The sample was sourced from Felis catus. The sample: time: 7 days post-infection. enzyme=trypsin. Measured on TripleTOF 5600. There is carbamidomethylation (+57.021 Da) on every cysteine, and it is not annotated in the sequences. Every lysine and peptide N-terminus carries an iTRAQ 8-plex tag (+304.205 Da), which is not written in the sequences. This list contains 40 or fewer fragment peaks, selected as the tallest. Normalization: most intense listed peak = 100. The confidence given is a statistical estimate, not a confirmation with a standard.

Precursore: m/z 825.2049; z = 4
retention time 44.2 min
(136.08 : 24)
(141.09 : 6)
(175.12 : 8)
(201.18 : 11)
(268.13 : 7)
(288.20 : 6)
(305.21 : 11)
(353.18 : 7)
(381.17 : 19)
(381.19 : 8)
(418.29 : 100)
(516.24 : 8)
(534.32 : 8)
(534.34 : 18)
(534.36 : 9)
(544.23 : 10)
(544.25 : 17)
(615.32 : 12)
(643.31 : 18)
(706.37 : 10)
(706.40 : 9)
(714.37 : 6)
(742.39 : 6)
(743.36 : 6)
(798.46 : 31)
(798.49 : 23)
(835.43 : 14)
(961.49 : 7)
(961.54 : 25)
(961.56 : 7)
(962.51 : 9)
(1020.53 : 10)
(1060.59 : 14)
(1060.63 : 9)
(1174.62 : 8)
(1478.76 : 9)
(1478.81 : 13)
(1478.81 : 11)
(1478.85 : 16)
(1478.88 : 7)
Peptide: LPPGEYVVVPSTFEPNKEGDFVLR - 0.90
Elemental formula: C139[13C]14H237N35[15N]2O43
Theoretical neutral mass: 3296.7906 Da
Explained intensity: 54%
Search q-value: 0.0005
Protein: Calpain-1 catalytic subunit (IARS1, A0ABI7ZY33)
Residues: 577-600
Neutral mass: 3296.790 Da
Peak labels: 175.12 y1 +R, 288.20 y2 +L, 534.34 y4 +FV, 706.40 y6 +GD, 835.43 y7 +E, 1478.81 y10 +PNK, 1020.53 y15^2, 418.29 b1 +L, 798.46 b5, 961.54 b6 +Y, 1060.59 b7 +V, 381.17 internal-PPGE, 136.08 Imm-Y, 305.21 tag ion